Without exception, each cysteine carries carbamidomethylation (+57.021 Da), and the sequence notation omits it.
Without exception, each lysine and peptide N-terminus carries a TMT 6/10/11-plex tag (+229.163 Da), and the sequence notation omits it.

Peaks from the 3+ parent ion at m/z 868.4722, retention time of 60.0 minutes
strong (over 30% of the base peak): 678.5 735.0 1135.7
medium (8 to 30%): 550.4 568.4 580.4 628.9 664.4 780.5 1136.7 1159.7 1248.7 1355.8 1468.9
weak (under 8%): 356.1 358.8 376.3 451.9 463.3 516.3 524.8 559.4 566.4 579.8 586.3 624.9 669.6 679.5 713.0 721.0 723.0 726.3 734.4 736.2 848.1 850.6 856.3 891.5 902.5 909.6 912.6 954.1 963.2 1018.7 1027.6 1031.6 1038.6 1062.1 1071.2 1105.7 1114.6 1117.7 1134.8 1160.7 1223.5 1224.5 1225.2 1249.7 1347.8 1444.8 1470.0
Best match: KEGEEQPVLPEETESSK
Probability: 99%
Calculated monoisotopic mass: 2602.3946 Da | Error: +0.1 ppm | Matched intensity: 87% | Bond coverage: 13 of 16 | Organism: Homo sapiens | Precursor neutral mass: 2602.395 Da
Marked peaks: y1 (376.3); y2 (463.3); y3 (550.4); y5 (780.5); y6 (909.6); y7 (1038.6); y8 (1135.7); y8^2 (568.4); y9 (1248.7); y9^2 (624.9); y10 (1347.8); y11 (1444.8); y11^2 (723.0); b4^2 (451.9); b5 (1031.6); b5^2 (516.3); b6 (1159.7); b6^2 (580.4); b7^2 (628.9); b8 (1355.8); b8^2 (678.5); b9 (1468.9); b9^2 (735.0); b11^2 (848.1); b12^2 (912.6); b13^2 (963.2); b14^2 (1027.6); b15^2 (1071.2); y8-H2O (1117.7); y8 isotope (1136.7); b6 isotope (1160.7); y9 isotope (1249.7); b9 isotope (1470.0)

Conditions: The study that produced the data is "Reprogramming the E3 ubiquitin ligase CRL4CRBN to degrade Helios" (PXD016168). Taxon: Homo sapiens. The sample: run type: fraction series; strain: Jurkat; material: cells; health: T-cell acute lymphoblastic leukemia cell line; time: 4 hours; tmt channels: vehicle (DMSO) x3, ALV1 1 µM, ALV2 1 µM; fraction: 14. Proteins were proteolysed with trypsin. Precursors were fragmented using CID; instrument: Orbitrap Fusion Lumos. Fragment masses are of low resolution, good to about 0.5 m/z.